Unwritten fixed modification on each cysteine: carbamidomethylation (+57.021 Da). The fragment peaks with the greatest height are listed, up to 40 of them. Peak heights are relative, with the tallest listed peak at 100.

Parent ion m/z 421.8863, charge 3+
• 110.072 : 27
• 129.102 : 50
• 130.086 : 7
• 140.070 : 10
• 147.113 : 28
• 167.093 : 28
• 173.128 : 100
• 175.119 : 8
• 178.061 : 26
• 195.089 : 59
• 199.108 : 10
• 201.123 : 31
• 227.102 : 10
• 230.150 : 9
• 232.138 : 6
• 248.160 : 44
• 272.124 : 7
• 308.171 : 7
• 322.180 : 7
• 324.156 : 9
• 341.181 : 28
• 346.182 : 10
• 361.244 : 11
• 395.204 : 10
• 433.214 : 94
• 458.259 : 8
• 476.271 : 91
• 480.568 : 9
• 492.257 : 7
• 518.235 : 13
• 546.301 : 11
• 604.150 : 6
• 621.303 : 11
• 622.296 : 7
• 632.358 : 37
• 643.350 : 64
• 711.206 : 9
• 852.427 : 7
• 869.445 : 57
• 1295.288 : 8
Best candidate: SLGHPEPLSNGR
ID confidence: 99%
Competing matches: none
Monoisotopic mass: 1262.6367 Da
Cleavages seen: 9 of 11
Stretches of unproven order: S1-L2, G3-H4
Fragment annotation: 110.072 -> imm(H) | 167.093 -> internal-GH-CO | 173.128 -> a2+ | 175.119 -> y1+ | 195.089 -> internal-GH | 199.108 -> internal-PE-CO | 201.123 -> b2+ | 227.102 -> internal-PE | 230.150 -> a3+ | 232.138 -> y2+ | 308.171 -> internal-LGH | 322.180 -> y6++ | 324.156 -> internal-PEP | 346.182 -> y3+ | 395.204 -> b4+ | 433.214 -> y4+ | 492.257 -> b5+ | 546.301 -> y5+ | 621.303 -> b6+ | 643.350 -> y6+ | 852.427 -> y8-NH3+ | 869.445 -> y8+

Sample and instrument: Species sampled: Homo sapiens. enzyme=trypsin. Fragmentation | HCD.